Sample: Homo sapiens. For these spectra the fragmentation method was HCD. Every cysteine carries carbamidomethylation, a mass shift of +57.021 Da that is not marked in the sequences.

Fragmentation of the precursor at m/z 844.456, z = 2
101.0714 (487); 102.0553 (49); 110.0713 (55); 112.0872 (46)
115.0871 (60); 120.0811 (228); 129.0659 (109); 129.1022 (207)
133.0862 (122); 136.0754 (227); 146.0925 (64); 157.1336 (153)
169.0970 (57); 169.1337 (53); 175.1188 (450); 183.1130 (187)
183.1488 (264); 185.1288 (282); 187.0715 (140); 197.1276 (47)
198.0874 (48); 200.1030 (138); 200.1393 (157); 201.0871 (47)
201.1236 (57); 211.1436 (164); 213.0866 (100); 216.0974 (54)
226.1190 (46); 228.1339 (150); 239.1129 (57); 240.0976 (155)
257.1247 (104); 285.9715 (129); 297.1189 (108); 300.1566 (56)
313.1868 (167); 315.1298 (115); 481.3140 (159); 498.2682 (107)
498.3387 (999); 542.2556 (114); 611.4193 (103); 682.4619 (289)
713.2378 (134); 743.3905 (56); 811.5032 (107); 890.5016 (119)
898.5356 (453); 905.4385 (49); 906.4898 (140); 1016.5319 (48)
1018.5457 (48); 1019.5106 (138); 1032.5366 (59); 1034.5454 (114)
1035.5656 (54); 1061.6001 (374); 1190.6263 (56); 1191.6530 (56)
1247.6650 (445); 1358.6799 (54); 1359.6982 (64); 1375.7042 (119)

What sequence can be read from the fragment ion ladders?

Precursor m/z 844.456 at 2+ works out to 1686.897 Da neutral mass.

y series, C-terminal residue first, counted from water plus a proton (19.018):
y1 175.1188: +156.1010 = R
y? 498.3387: +323.2199 = unidentified residues
y? 611.4193: +113.0806 = L/I
y? 682.4619: +71.0426 = A
y? 811.5032: +129.0413 = E
y? 898.5356: +87.0324 = S
y? 1061.6001: +163.0645 = Y
y? 1190.6263: +129.0262 = E
y? 1247.6650: +57.0387 = G
y? 1375.7042: +128.0392 = Q
MH+ exceeds the last y ion by 312.20, corresponding to maybe R + R

Start at 1.007 (a proton) and follow the b series from the N-terminus:
b2 185.1288: +184.1215 = a gap (could be A + L/I, in either order)
b3 313.1868: +128.0580 = Q
b5 498.2682: +185.0814 = a gap (could be A + N, or G + Q, in either order)

That gives <gap 184.1215>QQGEYSEAL<gap 323.2199>R; these steps do not settle the rest. Leu and Ile weigh the same, so both are written L.

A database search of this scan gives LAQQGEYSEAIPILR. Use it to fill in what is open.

Gap 184.1215 -> LA (184.121)
Gap 323.2199 -> PIL (323.221)
The whole peptide comes to 1686.894 Da, against 1686.897 measured.

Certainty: 0.99
Fragment ions: {"Imm-Q": 101.0714, "Imm-E": 102.0553, "Imm-R-17": 112.0872, "Imm-Y": 136.0754, "a2": 157.1336, "y1": 175.1188, "int(IP-28)": 183.1488, "b2": 185.1288, "int(GE)": 187.0715, "int(AQ)": 200.1030, "int(EA)": 201.0871, "int(IP)": 211.1436, "int(QQ)": 257.1247, "int(QGE-18)": 297.1189, "b3": 313.1868, "int(QGE)": 315.1298, "y4-17": 481.3140, "b5": 498.2682, "y4": 498.3387, "y5": 611.4193, "y6": 682.4619, "y13-18(2+)": 743.3905, "y7": 811.5032, "y8": 898.5356, "y9": 1061.6001, "y10": 1190.6263, "y11": 1247.6650, "y12-17": 1358.6799, "y12": 1375.7042}